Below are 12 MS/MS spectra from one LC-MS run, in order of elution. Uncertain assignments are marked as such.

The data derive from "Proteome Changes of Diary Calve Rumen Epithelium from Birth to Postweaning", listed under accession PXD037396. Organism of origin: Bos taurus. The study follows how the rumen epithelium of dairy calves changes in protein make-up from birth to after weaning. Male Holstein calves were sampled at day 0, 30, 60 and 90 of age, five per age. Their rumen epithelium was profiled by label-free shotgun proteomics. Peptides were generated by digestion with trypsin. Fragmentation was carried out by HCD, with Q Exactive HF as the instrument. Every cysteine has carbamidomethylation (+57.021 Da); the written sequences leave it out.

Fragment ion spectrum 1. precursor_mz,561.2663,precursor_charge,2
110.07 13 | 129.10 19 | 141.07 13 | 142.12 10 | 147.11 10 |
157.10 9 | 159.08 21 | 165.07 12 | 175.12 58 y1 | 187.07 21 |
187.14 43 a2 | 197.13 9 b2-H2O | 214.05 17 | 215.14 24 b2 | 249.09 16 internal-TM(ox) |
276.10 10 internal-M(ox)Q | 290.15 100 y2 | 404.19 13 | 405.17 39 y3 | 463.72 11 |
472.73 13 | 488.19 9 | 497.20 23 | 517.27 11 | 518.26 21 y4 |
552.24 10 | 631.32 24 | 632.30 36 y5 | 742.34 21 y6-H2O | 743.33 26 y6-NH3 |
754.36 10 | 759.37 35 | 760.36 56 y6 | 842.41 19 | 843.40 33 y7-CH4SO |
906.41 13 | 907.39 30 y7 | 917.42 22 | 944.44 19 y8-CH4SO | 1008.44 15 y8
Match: LTM(ox)QNLN(deam)DR, probability 0.45 or ITM(ox)QNLN(deam)DR, probability 0.45
These differ only by I and L, which have the same mass.

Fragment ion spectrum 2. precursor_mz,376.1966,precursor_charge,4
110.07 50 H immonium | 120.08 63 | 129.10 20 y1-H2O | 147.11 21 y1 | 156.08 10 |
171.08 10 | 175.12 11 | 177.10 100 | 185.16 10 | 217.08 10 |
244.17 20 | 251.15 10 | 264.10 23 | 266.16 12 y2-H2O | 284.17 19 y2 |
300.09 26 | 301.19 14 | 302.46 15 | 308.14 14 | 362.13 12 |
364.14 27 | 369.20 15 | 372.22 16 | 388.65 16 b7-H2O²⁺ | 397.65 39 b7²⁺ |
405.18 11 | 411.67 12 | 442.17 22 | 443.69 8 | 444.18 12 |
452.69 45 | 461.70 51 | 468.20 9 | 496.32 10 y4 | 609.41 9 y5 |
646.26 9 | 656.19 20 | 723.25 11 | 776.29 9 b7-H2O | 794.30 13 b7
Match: APDEEDHVLVLHK, probability 0.85

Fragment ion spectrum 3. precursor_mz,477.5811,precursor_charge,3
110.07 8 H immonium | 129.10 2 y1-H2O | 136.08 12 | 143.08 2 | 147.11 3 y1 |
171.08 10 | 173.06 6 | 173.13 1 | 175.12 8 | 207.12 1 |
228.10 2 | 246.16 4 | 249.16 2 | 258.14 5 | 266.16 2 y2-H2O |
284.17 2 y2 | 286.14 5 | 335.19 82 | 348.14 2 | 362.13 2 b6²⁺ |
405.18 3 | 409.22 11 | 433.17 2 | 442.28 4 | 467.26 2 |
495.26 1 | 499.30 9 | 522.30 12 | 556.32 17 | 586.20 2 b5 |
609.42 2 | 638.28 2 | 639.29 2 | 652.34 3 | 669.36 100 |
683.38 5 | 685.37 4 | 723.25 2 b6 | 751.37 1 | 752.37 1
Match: PDEEDHVLVLHK, probability 0.60

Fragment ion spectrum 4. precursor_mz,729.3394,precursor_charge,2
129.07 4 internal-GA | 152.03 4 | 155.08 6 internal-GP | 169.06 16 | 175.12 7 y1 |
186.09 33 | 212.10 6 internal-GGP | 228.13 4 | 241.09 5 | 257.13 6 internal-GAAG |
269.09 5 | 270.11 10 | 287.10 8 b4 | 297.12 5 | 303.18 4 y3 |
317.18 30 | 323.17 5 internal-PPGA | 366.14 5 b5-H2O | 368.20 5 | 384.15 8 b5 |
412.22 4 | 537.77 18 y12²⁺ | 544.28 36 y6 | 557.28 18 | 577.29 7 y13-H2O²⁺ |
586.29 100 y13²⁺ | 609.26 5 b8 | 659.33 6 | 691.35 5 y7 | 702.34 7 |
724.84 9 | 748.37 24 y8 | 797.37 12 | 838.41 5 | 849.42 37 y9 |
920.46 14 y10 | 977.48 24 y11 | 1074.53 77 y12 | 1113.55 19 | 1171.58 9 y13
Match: GDGGPPGATGFP(ox)GAAGR, probability 0.70

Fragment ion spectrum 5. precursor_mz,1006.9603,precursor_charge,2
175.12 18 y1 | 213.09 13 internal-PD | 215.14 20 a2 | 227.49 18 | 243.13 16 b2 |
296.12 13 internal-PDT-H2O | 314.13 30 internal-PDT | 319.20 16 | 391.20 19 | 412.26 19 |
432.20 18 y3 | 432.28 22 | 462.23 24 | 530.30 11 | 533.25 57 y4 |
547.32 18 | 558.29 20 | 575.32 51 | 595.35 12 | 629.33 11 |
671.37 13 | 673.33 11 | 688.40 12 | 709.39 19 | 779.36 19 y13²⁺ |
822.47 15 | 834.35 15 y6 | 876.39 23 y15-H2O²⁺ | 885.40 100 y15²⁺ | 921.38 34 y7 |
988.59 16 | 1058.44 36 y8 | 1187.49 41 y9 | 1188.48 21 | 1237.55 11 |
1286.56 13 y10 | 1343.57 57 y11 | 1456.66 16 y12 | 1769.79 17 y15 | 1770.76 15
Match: IEPDTLGVEHSWDTPCR at M+1, probability 0.99

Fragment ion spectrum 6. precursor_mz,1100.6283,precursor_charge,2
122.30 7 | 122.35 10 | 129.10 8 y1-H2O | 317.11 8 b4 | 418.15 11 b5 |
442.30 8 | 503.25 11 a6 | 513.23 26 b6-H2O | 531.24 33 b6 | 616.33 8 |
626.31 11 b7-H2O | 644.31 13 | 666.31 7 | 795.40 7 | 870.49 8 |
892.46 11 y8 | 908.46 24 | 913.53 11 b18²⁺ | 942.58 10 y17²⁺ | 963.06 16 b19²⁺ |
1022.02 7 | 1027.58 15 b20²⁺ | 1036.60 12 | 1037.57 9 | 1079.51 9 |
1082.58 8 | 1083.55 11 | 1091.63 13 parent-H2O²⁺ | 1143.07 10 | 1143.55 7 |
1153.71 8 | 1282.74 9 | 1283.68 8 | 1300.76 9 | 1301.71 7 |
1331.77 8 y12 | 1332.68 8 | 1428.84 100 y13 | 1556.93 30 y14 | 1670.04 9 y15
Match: GGSDTLIKPVLVKPEGVLVEK with a sodium ion in place of a proton (+21.982 Da) (unlocalised), probability 0.90

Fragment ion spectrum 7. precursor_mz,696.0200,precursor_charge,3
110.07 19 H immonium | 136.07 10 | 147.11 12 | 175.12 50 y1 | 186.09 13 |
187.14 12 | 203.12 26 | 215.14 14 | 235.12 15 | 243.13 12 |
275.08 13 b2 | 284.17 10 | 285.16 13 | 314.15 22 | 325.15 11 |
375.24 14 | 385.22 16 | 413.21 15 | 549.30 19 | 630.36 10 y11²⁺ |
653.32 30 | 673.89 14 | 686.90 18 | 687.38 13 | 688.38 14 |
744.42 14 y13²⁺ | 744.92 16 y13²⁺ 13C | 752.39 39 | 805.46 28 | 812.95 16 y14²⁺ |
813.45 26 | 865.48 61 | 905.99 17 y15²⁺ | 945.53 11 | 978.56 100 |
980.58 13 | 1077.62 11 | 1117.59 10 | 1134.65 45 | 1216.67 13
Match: NCWHLDAATRPSFLQLR at M+1, probability 0.90

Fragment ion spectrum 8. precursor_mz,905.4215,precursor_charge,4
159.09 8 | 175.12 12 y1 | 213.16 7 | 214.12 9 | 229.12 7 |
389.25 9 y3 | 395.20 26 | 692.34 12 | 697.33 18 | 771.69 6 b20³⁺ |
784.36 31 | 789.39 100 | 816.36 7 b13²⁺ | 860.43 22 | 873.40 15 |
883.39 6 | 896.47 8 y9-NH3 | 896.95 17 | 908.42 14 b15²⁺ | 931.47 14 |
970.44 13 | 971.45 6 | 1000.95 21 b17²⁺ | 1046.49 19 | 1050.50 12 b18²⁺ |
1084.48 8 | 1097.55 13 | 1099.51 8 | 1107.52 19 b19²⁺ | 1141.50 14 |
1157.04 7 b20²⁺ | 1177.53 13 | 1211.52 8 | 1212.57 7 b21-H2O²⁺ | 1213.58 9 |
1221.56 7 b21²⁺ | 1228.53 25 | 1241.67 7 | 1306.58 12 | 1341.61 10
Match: KNHEEEMKEFSNQLAGQVNVEM(ox)DAAPAVDLTR at M+2, probability 0.65 or KNHEEEMKEFSNQLAGQVNVEMDAAP(ox)AVDLTR at M+2, probability 0.25
These differ only in where the modification sits.

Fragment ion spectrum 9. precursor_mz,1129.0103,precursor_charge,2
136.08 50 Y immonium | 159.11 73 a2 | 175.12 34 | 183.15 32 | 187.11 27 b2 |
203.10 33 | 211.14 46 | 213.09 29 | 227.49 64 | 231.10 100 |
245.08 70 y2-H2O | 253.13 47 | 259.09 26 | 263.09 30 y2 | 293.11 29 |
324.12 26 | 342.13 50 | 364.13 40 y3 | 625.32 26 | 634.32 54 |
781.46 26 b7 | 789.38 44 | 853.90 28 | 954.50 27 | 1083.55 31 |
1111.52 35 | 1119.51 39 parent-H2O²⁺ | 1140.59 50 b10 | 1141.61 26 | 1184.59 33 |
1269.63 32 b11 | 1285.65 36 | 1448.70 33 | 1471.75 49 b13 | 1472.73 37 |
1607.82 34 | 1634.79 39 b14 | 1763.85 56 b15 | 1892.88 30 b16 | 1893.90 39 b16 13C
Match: SVPLLDRPFDETTYEETED at M+1, probability 0.99

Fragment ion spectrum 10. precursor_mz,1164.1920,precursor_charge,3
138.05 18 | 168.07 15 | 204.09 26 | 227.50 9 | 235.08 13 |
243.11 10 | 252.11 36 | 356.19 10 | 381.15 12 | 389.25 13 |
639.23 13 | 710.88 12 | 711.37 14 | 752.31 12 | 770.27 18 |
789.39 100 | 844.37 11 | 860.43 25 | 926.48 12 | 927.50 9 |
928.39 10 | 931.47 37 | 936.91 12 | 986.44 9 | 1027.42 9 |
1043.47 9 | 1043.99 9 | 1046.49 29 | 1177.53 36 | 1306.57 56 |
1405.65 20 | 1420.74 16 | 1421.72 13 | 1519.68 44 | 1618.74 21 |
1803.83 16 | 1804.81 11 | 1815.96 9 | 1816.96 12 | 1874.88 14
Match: none found

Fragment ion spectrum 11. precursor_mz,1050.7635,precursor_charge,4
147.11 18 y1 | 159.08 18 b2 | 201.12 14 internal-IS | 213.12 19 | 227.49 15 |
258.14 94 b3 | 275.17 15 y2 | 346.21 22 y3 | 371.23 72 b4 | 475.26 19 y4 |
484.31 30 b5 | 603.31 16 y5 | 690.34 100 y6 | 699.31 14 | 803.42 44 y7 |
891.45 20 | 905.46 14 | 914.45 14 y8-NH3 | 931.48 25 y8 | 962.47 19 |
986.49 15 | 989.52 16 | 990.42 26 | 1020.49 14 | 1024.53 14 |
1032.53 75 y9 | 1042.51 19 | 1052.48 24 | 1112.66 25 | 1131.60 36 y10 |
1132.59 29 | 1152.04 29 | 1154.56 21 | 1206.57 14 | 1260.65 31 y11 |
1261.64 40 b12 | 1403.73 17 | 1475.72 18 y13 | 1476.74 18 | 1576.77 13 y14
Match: SAVLISTKPGCFIAGADLN(deam)MLNSCTTSQEVTQISQEAQK at M+1, probability 0.40 or SAVLISTKPGCFIAGADLNMLNSCTTSQEVTQISQEAQK at M+2, probability 0.25 or SAVLISTKPGCFIAGADLNMLN(deam)SCTTSQEVTQISQEAQK at M+1, probability 0.25
The extra dalton could be deamidation or an isotope peak.

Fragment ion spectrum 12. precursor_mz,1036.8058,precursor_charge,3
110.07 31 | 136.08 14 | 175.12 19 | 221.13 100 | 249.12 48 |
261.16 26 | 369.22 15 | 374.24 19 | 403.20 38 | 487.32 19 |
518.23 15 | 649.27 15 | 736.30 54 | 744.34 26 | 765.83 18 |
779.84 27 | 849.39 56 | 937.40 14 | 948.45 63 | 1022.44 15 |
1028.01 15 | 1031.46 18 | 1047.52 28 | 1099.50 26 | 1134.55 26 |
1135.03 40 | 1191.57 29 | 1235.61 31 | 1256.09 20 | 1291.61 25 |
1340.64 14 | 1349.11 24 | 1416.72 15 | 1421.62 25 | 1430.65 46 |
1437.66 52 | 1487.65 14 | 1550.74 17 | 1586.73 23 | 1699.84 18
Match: no confident match